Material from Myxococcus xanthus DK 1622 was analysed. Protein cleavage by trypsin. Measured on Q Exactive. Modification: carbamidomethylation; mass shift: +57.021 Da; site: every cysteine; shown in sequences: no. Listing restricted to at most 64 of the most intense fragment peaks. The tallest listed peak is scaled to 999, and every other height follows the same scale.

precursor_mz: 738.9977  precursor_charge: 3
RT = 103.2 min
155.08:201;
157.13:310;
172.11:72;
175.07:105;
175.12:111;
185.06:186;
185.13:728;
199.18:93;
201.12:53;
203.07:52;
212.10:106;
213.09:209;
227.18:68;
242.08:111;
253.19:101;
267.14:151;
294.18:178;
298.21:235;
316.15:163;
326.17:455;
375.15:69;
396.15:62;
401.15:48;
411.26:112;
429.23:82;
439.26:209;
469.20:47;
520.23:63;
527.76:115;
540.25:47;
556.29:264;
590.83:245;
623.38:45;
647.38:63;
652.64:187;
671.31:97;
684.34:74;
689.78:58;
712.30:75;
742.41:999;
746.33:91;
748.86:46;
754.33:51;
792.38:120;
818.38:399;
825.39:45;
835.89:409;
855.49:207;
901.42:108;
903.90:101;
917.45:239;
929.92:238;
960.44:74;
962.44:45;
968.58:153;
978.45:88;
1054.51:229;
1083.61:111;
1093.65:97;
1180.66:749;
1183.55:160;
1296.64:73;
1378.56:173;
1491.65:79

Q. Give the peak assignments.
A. 175.07 [a2], 175.12 [y1], 185.06 [b2-H2O], 203.07 [b2], 212.10 [int. GPG], 242.08 [b3-H2O], 375.15 [int. SSEA], 396.15 [b5-H2O], 527.76 [y8^2], 556.29 [y4], 652.64 [y17^3], 671.31 [y5], 684.34 [y11^2], 748.86 [y12^2], 792.38 [y13^2], 818.38 [y6], 835.89 [y14^2], 901.42 [y15^2], 917.45 [y7], 929.92 [y16^2], 978.45 [y17^2], 1054.51 [y8], 1183.55 [y9], 1296.64 [y10]

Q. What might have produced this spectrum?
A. DSGPGMSSEALEHVFDAFYR
Confidence: very strong, 99%
Probably co-isolated: IAILSDILGDEDHLGDMDFK [z=3] - 185.13 [b2], 294.18 [y2], 298.21 [b3], 540.25 [y4], 712.30 [y6], 825.39 [y7], 962.44 [y8], 1378.56 [y12], 1491.65 [y13]